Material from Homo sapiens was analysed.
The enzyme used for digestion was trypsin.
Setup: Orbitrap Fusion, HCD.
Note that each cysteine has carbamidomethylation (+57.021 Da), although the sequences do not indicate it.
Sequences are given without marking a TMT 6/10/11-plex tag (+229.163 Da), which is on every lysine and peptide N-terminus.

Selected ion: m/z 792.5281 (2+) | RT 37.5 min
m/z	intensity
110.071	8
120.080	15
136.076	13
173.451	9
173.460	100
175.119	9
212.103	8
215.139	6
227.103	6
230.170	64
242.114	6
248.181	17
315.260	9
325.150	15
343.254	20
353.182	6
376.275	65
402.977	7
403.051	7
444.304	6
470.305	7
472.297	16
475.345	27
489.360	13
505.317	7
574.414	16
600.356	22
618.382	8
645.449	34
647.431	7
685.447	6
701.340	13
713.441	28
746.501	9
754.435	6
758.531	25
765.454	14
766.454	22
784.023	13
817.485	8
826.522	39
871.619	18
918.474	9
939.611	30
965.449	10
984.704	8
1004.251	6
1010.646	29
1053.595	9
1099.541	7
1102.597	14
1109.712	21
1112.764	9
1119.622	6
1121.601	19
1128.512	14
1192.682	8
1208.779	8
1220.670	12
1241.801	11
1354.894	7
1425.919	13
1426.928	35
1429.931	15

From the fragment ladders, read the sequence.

The neutral mass calculated from the precursor m/z 792.5281 and charge 2+ is 1583.042 Da.

Take water plus a proton (19.018) as the start and read the y series from the C-terminus:
y1 376.275: +357.257 = K(+229.16)
y2 475.345: +99.070 = V
y3 574.414: +99.069 = V
y4 645.449: +71.035 = A
y5 758.531: +113.082 = L/I
y6 871.619: +113.088 = L/I
y7 984.704: +113.085 = L/I
y8 1112.764: +128.060 = Q
y9 1241.801: +129.037 = E
Last y -> MH+ (whole peptide): 342.25 = L/I with the terminal +229.16

From the N-terminus, the b series, with one proton (1.007) as its origin:
b1 343.254: +342.247 = L/I with the terminal +229.16
b2 472.297: +129.043 = E
b3 600.356: +128.059 = Q
b4 713.441: +113.085 = L/I
b5 826.522: +113.081 = L/I
b6 939.611: +113.089 = L/I
b7 1010.646: +71.035 = A
b8 1109.712: +99.066 = V
b9 1208.779: +99.067 = V
Whole peptide (MH+, less water) minus the last b ion: 357.26 = K(+229.16)

The match is the peptide LEQLLLAVVK. Its calculated mass is 1583.043 Da. Note that the steps do not separate L from I.

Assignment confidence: 99%
Fragment annotation: 376.28 y1 | 230.17 whole tag | 826.52 b5 | 645.45 y4 | 939.61 b6 | 1010.65 b7 | 713.44 b4 | 475.35 y2 | 758.53 y5 | 600.36 b3 | 1109.71 b8 | 343.25 b1 | 871.62 y6 | 574.41 y3 | 472.30 b2 | 784.02 precursor-NH3²⁺ | 1241.80 y9 | 315.26 a1 | 1112.76 y8 | 984.70 y7 | 1208.78 b9 | 685.45 a4 | 444.30 a2